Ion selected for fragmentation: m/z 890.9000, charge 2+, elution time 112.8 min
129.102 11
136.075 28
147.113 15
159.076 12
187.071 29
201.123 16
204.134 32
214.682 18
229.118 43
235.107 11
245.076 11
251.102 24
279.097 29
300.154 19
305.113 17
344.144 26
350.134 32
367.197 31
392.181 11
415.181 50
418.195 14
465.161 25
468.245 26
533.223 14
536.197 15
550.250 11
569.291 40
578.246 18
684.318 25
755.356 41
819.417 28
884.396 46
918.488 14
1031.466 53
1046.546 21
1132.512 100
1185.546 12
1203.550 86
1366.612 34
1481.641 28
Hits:
- ADIDYATFEADTTYGK (99%)
Calculated monoisotopic mass: 1779.7839 Da; Precursor error: +0.9 ppm
Peaks accounted for: 1132.51: y_10; 1203.55: y_11; 1031.47: y_9; 415.18: b_4; 884.40: y_8; 229.12: internal DI; 755.36: y_7; 569.29: y_5; 1366.61: y_12; 204.13: y_2; 350.13: internal DYA; 367.20: y_3; 187.07: b_2; 279.10: internal DY; 1481.64: y_13; 136.08: imm. Y; 468.25: y_4; 344.14: internal DID; 684.32: y_6; 251.10: internal DY-CO; 300.15: b_3; 578.25: b_5; 201.12: internal DI-CO; 147.11: y_1; 1185.55: y_11-H2O; 159.08: a_2; 129.10: y_1-H2O; 392.18: internal IDY; 235.11: internal YA; 550.25: a_5

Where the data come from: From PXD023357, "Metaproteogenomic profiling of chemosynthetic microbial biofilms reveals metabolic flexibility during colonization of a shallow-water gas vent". Experimental condition: organism: microbial mat metagenome (Epsilon- and Gammaproteobacteria); material: filamentous microbial biofilm; setting: shallow-water marine gas vent, about 3 m depth; extract: total protein, Laemmli buffer and urea, in-gel trypsin digest; method: label-free nanoLC-MS/MS, C18, Q Exactive HF, data-dependent acquisition. Digestion: trypsin.